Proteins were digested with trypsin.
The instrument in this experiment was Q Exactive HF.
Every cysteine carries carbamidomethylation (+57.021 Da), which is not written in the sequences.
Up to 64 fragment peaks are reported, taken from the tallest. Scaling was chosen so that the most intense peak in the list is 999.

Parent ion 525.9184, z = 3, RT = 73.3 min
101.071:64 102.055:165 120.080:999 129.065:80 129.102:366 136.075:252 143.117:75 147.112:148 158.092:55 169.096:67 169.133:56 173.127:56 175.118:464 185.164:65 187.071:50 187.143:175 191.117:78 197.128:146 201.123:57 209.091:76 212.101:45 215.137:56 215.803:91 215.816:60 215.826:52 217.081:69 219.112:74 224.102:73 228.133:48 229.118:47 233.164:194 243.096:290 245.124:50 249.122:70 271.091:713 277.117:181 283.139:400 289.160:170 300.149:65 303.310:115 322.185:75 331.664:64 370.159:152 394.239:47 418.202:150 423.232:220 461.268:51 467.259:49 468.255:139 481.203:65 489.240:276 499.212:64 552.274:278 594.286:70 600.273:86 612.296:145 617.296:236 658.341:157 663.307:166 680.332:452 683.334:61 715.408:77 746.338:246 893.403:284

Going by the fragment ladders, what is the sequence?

The precursor sits at m/z 525.9184 with charge 3+, so the neutral mass is 1574.733 Da.

y fragments, read from the C-terminus, starting with one water and one proton (19.018):
y1 175.118: +156.100 = R
y2 289.160: +114.042 = N
y3 418.202: +129.042 = E
y4 489.240: +71.038 = A
y5 617.296: +128.056 = Q
y6 746.338: +129.042 = E
y7 893.403: +147.065 = F
Delta mass, final y ion to intact peptide (MH+): 682.34 = an unassigned stretch

b ladder as read from the N-terminus, with a proton (1.007) as the base:
b2 217.081: +216.074 = a gap (could be D + T, or E + S, in either order)
b? 499.212: +282.131 = an unassigned stretch
b? 612.296: +113.084 = L/I
b? 683.334: +71.038 = A

The steps fix (216.074 Da)(282.131 Da)LAFEQAENR, where a mass stands for residues that they leave open. L = Leu or Ile.

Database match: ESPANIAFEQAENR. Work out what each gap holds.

216.074: ES, 216.075 by calculation
282.131: PAN, 282.133 by calculation
The whole peptide comes to 1574.732 Da, against 1574.733 measured.

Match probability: 99%
Matched peaks: 101.071 [Imm-Q]; 102.055 [a1+]; 120.080 [Imm-F]; 158.092 [y1-NH3+]; 169.096 [int. PA]; 175.118 [y1+]; 191.117 [int. AF-CO]; 217.081 [b2+]; 219.112 [int. AF]; 228.133 [int. NI]; 245.124 [y4++]; 249.122 [int. FE-CO]; 277.117 [int. FE]; 283.139 [int. PAN]; 289.160 [y2+]; 300.149 [y5-H2O++]; 418.202 [y3+]; 467.259 [int. PANIA]; 481.203 [b5-H2O+]; 489.240 [y4+]; 499.212 [b5+]; 594.286 [b6-H2O+]; 600.273 [y5-NH3+]; 612.296 [b6+]; 617.296 [y5+]; 680.332 [y12++]; 683.334 [b7+]; 746.338 [y6+]; 893.403 [y7+]